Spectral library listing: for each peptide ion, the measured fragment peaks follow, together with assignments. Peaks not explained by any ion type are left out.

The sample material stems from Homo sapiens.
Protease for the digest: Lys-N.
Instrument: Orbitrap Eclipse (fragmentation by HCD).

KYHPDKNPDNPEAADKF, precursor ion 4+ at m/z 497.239
m/z=120.0808; intensity=0.58; assignment=Imm-F,
m/z=166.0863; intensity=0.33; assignment=y1,
m/z=294.1816; intensity=0.40; assignment=y2,
m/z=298.1389; intensity=0.17; assignment=internal PEA,
m/z=327.1304; intensity=0.20; assignment=internal NPD,
m/z=380.1870; intensity=0.17; assignment=y7-H2O++,
m/z=389.1907; intensity=0.80; assignment=y7++,
m/z=398.1835; intensity=0.27; assignment=internal YHP,
m/z=409.2064; intensity=0.21; assignment=y3,
m/z=411.2137; intensity=0.36; assignment=b3-H2O,
m/z=429.2236; intensity=0.51; assignment=b3,
m/z=480.2448; intensity=0.37; assignment=y4,
m/z=484.2030; intensity=0.36; assignment=internal PEAAD,
m/z=539.7532; intensity=0.44; assignment=b9-NH3++,
m/z=548.2648; intensity=0.68; assignment=b9++,
m/z=551.2797; intensity=1.00; assignment=y5,
m/z=596.7708; intensity=0.47; assignment=b10-NH3++,
m/z=605.2896; intensity=0.62; assignment=b10++,
m/z=667.3027; intensity=0.21; assignment=internal PDKNPD,
m/z=680.3224; intensity=0.33; assignment=y6,
m/z=777.3769; intensity=0.48; assignment=y7
Confidence in the match: confident

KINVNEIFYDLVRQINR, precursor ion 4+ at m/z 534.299
m/z=120.0806; intensity=0.21; assignment=Imm-F,
m/z=136.0753; intensity=0.10; assignment=Imm-Y,
m/z=214.1178; intensity=0.04; assignment=internal NV,
m/z=449.7809; intensity=0.14; assignment=y7++,
m/z=455.2989; intensity=0.05; assignment=b4,
m/z=507.2917; intensity=0.22; assignment=y8++,
m/z=552.3163; intensity=0.04; assignment=b5-NH3,
m/z=569.3461; intensity=0.04; assignment=b5,
m/z=588.8263; intensity=0.42; assignment=y9++,
m/z=653.8430; intensity=0.05; assignment=y10-NH3++,
m/z=662.3613; intensity=1.00; assignment=y10++,
m/z=669.3690; intensity=0.05; assignment=y16+++,
m/z=681.3584; intensity=0.09; assignment=b6-NH3,
m/z=698.3820; intensity=0.20; assignment=b6,
m/z=718.9059; intensity=0.12; assignment=y11++,
m/z=719.4084; intensity=0.12; assignment=y11++ iso1,
m/z=811.4706; intensity=0.06; assignment=b7
Confidence in the match: confident